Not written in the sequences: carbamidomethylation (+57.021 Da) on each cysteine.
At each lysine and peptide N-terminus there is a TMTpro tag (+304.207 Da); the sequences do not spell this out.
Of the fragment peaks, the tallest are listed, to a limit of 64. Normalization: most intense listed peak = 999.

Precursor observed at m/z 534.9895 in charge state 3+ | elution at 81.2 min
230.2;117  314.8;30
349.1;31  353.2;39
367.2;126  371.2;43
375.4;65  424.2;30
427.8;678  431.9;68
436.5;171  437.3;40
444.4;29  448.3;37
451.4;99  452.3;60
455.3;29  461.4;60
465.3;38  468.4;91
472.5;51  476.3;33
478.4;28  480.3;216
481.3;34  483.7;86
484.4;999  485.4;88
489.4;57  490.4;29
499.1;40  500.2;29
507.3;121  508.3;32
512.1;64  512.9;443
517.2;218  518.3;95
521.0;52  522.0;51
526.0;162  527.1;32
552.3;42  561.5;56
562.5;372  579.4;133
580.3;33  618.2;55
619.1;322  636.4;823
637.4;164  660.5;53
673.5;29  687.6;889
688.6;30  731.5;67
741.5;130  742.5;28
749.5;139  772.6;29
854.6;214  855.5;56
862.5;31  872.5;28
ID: EPPLLLGVLHPN [confident]
Elemental formula: C69[13C]7H124N16[15N]2O19
Calculated mass: 1601.9466 Da
Mass error: +0.1 ppm
Share of listed intensity explained: 71%
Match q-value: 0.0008
Organism: Homo sapiens
Peptide ends: one end was not made by the enzyme
Residues whose order the peaks leave open: E1-L4, P11-N12
Peak assignments: b6++ 484.4; b10++ 687.6; y6+ 636.4; b5++ 427.8; b7++ 512.9; b8++ 562.5; b9++ 619.1; y4+ 480.3; b5+ 854.6; y6+ isotope 637.4; y7+ 749.5; y5+ 579.4; b4+ 741.5; y3+ 367.2; y2+ 230.2; y8++ 431.9; y7++ 375.4; b5+ isotope 855.5; y4+ isotope 481.3; y5+ isotope 580.3; y8+ 862.5; b4+ isotope 742.5

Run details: Sample origin: Homo sapiens. Sample details: material: retina (macular punch inferior to fovea); mixed in multiplex: post-mortem interval 12 h and 18 h, 7 donors; fraction: high pH fraction 29% acetonitrile. The digesting enzyme was trypsin. Peptides were fragmented with CID and the spectra were recorded on Orbitrap Eclipse. The fragment scans are low resolution (about ±0.5 m/z).